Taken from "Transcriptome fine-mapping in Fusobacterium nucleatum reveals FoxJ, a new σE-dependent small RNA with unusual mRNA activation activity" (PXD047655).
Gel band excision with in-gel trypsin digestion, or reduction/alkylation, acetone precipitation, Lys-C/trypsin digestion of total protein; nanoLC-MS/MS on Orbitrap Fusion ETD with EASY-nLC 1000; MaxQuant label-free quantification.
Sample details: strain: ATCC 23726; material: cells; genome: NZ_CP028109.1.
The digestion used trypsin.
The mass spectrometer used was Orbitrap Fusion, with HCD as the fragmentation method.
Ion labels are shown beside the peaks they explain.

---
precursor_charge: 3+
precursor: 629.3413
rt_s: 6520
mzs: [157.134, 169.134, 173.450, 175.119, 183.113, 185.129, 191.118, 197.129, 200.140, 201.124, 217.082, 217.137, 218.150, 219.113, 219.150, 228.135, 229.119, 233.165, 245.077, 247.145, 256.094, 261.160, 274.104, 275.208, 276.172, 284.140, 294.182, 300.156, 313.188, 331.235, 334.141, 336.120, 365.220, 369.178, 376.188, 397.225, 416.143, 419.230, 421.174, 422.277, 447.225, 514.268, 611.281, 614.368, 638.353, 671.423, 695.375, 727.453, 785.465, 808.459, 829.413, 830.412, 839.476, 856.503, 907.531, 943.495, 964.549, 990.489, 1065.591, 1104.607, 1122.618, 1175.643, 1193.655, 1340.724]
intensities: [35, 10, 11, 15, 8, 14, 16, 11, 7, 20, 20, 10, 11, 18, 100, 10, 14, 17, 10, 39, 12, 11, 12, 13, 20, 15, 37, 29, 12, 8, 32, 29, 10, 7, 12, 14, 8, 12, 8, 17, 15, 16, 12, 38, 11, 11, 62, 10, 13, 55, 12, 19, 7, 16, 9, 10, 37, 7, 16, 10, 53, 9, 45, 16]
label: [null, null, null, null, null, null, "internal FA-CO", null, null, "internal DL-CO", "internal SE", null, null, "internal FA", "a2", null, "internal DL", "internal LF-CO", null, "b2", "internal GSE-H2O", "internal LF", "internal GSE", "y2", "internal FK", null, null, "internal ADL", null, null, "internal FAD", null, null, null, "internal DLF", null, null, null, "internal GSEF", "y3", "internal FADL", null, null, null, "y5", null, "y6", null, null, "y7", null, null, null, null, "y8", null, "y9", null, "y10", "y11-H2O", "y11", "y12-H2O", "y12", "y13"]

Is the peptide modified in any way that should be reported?
No, none.

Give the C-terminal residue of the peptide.
Lysine, i.e. K.

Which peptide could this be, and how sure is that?
VFADLFAGTGVIGSEFKK (prob. 99%)
Likely co-fragmented peptide: DENGLIPWLAK/2 at m/z 628.34, with 218.150 -> y2 | 245.077 -> b2 | 331.235 -> y3 | 416.143 -> b4 | 614.368 -> y5 | 727.453 -> y6